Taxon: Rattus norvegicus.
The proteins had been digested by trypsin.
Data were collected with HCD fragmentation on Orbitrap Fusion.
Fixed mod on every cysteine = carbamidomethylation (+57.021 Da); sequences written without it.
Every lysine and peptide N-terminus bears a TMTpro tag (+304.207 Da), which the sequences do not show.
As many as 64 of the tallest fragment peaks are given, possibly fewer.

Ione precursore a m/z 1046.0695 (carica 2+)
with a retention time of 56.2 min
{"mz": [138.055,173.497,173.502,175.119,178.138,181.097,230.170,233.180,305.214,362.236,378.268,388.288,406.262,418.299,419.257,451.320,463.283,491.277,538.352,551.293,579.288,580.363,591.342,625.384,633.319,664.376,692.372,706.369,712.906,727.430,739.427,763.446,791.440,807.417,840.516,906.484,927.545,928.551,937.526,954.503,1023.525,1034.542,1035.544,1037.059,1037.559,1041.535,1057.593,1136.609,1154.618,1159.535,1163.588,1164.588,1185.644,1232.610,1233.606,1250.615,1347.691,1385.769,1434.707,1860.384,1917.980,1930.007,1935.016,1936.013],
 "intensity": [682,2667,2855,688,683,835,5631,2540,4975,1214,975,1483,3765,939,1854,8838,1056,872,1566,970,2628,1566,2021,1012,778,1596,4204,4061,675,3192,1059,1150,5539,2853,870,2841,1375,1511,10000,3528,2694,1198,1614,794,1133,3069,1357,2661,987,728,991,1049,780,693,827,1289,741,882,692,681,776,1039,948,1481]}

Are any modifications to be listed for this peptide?
The answer is no.

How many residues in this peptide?
It contains 13 residues.

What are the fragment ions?
tag ion at 305.214, b1 at 419.257, y1 at 451.320, y2 at 538.352, a2 at 551.293, b2 at 579.288, y3 at 625.384, a3 at 664.376, b3 at 692.372, y4 at 739.427, a4 at 763.446, b4 at 791.440, y6 at 937.526, b5 at 954.503, b6-H2O at 1023.525, p-H2O++ at 1037.059, p-NH3++ at 1037.559, b6 at 1041.535, b7-H2O at 1136.609, b7 at 1154.618

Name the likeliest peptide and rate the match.
1. NCLVYSIPTNSSK	99%

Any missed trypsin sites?
There are none.

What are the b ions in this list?
b1, b2, b3, b4, b5, b6 and b7.

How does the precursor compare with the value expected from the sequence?
Calculation gives m/z 1046.0736, hence an error of -4.0 ppm.

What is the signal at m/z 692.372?
m/z 692.372, ion b3, the first 3 residues (NCL), charge 1+.